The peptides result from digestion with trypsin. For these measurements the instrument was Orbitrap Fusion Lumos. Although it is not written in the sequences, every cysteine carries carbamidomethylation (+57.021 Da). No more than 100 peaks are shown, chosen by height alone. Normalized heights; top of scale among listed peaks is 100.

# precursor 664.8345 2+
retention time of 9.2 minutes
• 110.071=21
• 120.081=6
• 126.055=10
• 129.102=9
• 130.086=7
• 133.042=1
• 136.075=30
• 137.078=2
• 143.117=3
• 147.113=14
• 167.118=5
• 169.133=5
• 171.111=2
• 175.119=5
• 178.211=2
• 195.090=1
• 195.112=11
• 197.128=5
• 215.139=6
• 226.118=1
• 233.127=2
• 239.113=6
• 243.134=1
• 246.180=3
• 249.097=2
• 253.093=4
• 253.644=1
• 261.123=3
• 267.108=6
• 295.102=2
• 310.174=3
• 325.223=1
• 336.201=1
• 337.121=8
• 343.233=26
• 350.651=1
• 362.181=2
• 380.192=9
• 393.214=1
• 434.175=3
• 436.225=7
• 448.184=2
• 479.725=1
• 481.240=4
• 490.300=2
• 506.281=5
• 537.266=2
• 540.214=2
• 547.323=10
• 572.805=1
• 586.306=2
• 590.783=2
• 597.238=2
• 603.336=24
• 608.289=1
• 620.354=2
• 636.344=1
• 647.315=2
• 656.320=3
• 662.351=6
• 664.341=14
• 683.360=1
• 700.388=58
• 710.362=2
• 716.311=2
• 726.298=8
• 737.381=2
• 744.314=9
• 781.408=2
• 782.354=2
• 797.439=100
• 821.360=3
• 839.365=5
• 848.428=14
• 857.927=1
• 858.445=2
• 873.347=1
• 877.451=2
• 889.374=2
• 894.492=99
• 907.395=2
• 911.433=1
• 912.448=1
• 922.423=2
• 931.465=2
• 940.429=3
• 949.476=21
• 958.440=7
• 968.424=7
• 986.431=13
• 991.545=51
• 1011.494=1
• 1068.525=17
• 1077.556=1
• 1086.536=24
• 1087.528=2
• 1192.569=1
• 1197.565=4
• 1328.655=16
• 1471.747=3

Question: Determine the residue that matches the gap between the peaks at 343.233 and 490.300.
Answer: That is a gap of 147.067, so it matches phenylalanine (F) (residue mass 147.068).

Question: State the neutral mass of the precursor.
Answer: (m/z − 1.00728) × 2 = 1327.654 Da.

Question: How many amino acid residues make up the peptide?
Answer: The peptide is 11 residues long.

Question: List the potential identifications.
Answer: IEHTWDGFPVK (confidence 99%)

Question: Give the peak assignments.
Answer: immonium H = 110.071, immonium F = 120.081, y1-H2O = 129.102, y1-NH3 = 130.086, y1 = 147.113, a2 = 215.139, b2 = 243.134, y2 = 246.180, y3-H2O = 325.223, y3 = 343.233, b3-H2O = 362.181, b3 = 380.192, b4 = 481.240, y4 = 490.300, y5 = 547.323, y10++ = 608.289, p-NH3++ = 656.320, y6 = 662.351, b6 = 782.354, b7-H2O = 821.360, b7 = 839.365, y7 = 848.428, y8-H2O = 931.465, y8 = 949.476, a8 = 958.440, b8-H2O = 968.424, b8 = 986.431, y9-H2O = 1068.525, y9 = 1086.536, y10-H2O = 1197.565, p = 1328.655

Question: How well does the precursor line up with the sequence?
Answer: The calculated m/z equals 664.8353; accordingly, the error equals -1.2 ppm.

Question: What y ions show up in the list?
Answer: y1, y2, y3, y4, y5, y6, y7, y8, y9 and y10.

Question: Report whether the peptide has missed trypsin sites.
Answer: Zero.

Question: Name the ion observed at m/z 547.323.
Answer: The peak at m/z 547.323 is the ion y5, which here means the last 5 residues (GFPVK), charge 1+.